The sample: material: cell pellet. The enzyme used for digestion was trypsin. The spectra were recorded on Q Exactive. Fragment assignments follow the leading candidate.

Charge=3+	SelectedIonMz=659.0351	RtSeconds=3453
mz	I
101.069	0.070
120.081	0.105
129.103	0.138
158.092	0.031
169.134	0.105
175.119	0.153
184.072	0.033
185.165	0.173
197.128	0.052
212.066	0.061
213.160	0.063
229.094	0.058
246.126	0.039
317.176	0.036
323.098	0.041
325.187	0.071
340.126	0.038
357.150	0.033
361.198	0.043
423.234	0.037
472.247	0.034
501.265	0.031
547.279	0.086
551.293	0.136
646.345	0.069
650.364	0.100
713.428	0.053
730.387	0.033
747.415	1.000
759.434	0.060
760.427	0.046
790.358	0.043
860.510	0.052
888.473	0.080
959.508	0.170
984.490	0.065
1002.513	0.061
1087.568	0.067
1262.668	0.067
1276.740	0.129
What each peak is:
175.119,y1 +R
423.234,y3 +FT
551.293,y4 +Q
650.364,y5 +V
747.415,y6 +P
860.510,y7 +I
1262.668,y11
213.160,b2 +IV
472.247,b5 +SGD
713.428,b7 +KI
1002.513,b10 +SDS
158.092,y1-NH3
317.176,y5-NH3^2
730.387,y6-NH3
984.490,b10-H2O
185.165,a2
169.134,internal PV-CO
197.128,internal PV
325.187,internal PVQ
120.081,F immonium
Proposed peptides:
* IVSGDKISDSIIPVQFTR: near certain
Modifications: none
Elemental formula: C88H147N23O28
Monoisotopic mass: 1974.0786 Da
Error: +2.5 ppm
Matched intensity: 65%
Cleavages seen: 10 of 17
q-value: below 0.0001
Residues the ladder does not order: I1-V2, S3-D5, K6-I7, S8-S10, F16-T17
Probably co-isolated: NNQAEIVWWR, charge 2, m/z 658.33; its peaks: b2 229.094, b3 357.150, y2 361.198, y3 547.279, y4 646.345, y5 759.434, y6 888.473, y7 959.508, y8 1087.568